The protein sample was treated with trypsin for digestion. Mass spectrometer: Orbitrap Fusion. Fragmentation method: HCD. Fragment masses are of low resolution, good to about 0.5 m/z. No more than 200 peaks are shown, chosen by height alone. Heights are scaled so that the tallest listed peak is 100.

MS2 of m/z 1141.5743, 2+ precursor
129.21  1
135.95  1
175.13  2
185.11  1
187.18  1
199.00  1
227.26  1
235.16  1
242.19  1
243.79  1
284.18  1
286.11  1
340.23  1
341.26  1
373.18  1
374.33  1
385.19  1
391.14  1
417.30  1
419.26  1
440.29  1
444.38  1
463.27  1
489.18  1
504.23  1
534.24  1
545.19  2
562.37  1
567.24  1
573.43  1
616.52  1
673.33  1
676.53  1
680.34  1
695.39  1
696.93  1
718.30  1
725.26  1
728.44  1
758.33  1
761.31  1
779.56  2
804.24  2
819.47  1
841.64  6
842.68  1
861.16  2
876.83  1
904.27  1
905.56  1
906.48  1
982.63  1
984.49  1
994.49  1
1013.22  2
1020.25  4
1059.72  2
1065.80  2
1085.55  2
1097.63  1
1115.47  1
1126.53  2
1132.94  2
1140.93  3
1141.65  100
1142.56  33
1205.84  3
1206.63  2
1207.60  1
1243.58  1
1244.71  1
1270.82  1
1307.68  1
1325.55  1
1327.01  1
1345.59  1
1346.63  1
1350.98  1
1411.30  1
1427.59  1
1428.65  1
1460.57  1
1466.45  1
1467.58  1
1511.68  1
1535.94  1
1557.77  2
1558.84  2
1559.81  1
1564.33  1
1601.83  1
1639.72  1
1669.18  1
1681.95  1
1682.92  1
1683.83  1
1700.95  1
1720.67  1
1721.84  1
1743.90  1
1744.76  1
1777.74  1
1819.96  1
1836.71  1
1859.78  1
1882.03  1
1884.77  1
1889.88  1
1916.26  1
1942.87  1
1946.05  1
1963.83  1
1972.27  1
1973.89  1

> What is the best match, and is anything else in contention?
FLSDVYPDGFKGHTLTLSER (prob. 99%)

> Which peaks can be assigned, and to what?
[(1132.94, "precursor-H2O^2"), (175.13, "y1"), (1557.77, "y14"), (1558.84, "y14 M+1"), (861.16, "y15^2"), (779.56, "y14^2"), (373.18, "y3-H2O"), (534.24, "a5"), (819.47, "y7"), (504.23, "y4"), (562.37, "b5"), (673.33, "y12^2"), (463.27, "b4"), (718.30, "y6"), (994.49, "b9"), (135.95, "immonium Y"), (391.14, "y3"), (1345.59, "y12"), (725.26, "b6"), (1819.96, "y16")]

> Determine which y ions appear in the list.
y1, y3, y4, y6, y7, y12, y14, y15 and y16.